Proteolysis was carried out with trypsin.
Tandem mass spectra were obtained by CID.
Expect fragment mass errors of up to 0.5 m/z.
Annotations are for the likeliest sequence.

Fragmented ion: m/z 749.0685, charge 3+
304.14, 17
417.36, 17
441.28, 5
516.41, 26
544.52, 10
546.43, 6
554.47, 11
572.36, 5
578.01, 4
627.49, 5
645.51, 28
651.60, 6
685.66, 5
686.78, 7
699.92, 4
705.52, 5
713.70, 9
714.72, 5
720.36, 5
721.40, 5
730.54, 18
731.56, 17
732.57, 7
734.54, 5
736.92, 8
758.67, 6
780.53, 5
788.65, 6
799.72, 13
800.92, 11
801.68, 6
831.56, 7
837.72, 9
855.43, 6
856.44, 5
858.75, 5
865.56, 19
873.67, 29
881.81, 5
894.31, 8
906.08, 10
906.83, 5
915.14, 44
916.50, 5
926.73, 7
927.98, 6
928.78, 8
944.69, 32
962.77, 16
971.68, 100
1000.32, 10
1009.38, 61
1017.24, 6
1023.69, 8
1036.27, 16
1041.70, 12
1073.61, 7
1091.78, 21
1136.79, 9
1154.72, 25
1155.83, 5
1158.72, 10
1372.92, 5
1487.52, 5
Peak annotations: 417.36 is y3; 516.41 is y4; 645.51 is y5; 758.67 is y6; 873.67 is y7; 944.69 is y8; 1091.78 is y9; 546.43 is y9^2+; 780.53 is y13^2+; 837.72 is y14^2+; 894.31 is y15^2+; 1009.38 is y17^2+; 572.36 is b5; 1041.70 is b9; 1154.72 is b10; 578.01 is b10^2+; 651.60 is b11^2+; 1372.92 is b12; 865.56 is b15^2+; 915.14 is b16^2+; 971.68 is b17^2+; 1036.27 is b18^2+; 627.49 is y5-H2O; 926.73 is y8-H2O; 1000.32 is y17-H2O^2+; 441.28 is b4-H2O; 554.47 is b5-H2O; 1023.69 is b9-H2O; 1136.79 is b10-H2O; 906.08 is b16-H2O^2+; 962.77 is b17-H2O^2+; 544.52 is a5; 1155.83 is b10 13C
Leading candidate: DIETINLELIFADLEVLER
Certainty: 0.99
Other candidates: none
Mods: none; Molecular formula: C101H165N23O34; Calculated monoisotopic mass: 2244.1889 Da; Error: -2.3 ppm; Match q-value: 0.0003; From protein: Ribosome-binding ATPase YchF (ychF, A0A1M5TUT3); Position in protein: 122-140; Residues whose order the peaks leave open: D1-I2, E3-T4, L7-L9